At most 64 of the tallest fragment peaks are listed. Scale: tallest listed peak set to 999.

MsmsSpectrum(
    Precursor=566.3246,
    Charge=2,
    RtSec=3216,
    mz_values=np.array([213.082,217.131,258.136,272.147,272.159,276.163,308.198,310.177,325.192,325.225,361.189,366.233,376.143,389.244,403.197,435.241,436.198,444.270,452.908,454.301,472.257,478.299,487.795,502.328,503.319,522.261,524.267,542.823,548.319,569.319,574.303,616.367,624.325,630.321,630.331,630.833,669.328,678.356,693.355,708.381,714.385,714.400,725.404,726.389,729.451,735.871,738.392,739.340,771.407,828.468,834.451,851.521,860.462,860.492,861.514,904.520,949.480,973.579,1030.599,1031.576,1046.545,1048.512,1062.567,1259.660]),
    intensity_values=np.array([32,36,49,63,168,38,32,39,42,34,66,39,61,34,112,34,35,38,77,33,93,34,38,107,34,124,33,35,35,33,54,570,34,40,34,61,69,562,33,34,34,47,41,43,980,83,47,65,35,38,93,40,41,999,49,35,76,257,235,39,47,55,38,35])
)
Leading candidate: TGLMLNLLEK
Confidence: 99%
Modified residues: none
Backbone bonds with an ion: 7 of 9
Measured neutral mass: 1130.635 Da
Fragment assignments: 272.159 b3, 389.244 y3, 403.197 b4, 454.301 int. LNLL, 472.257 int. LMLN, 502.328 y4, 616.367 y5, 630.331 b6, 725.404 b7-H2O, 726.389 b7-NH3, 729.451 y6, 860.492 y7, 973.579 y8, 1030.599 y9

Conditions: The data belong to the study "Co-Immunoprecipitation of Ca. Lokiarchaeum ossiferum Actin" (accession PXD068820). The specimen is from Candidatus Lokiarchaeum ossiferum. Recorded for this sample: material: formaldehyde-crosslinked cell lysate; treatment: anti-Lokiactin antibody pull-down; extract: immunoprecipitation, on-bead digest. Digestion enzyme: trypsin. The spectra were recorded on timsTOF HT.